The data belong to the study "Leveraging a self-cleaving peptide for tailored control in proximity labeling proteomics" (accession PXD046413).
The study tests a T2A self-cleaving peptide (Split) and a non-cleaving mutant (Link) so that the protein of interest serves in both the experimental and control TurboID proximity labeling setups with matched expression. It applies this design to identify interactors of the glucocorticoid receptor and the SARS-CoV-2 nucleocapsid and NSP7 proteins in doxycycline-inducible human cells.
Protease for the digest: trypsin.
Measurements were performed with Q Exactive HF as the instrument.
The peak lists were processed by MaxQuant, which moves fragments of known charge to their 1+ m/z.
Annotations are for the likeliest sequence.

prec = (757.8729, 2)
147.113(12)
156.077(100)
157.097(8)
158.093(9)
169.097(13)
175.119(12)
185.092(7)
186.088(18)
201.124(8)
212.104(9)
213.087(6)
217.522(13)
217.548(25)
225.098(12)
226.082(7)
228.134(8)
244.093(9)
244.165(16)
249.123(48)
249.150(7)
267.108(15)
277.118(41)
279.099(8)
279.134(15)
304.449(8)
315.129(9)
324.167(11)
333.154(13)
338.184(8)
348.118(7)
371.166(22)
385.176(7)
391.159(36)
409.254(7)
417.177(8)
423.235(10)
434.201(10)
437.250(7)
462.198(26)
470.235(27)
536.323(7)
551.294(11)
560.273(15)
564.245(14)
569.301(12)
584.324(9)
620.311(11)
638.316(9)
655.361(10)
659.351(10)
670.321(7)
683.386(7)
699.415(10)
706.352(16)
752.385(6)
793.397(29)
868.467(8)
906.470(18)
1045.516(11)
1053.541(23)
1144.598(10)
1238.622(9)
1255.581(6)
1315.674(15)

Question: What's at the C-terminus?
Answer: H, that is, histidine.

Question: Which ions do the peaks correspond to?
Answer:
| m/z | ion |
|---|---|
| 156.077 | y1 +H |
| 371.166 | y3 +SQ |
| 470.235 | y4 +V |
| 569.301 | y5 +V |
| 706.352 | y6 +H |
| 793.397 | y7 +S |
| 906.470 | y8 +L |
| 1053.541 | y9 +F |
| 1238.622 | y11 +NA |
| 277.118 | b2 +FE |
| 391.159 | b3 +N |
| 462.198 | b4 +A |
| 1045.516 | b9 |
| 267.108 | y2-NH3 |
| 551.294 | y5-H2O |
| 249.123 | a2 |
| 434.201 | a4 |
| 158.093 | internal NA-CO |
| 186.088 | internal NA |
| 201.124 | internal LS |
| 225.098 | internal SH |
| 226.082 | internal EN-H2O |
| 244.093 | internal EN |
| 315.129 | internal ENA |
| 324.167 | internal SHV |
| 333.154 | internal NAF |
| 338.184 | internal LSH |
| 423.235 | internal SHVV |
| 437.250 | internal LSHV |

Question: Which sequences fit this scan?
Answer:
1) FENAFLSHVVSQH (very strong)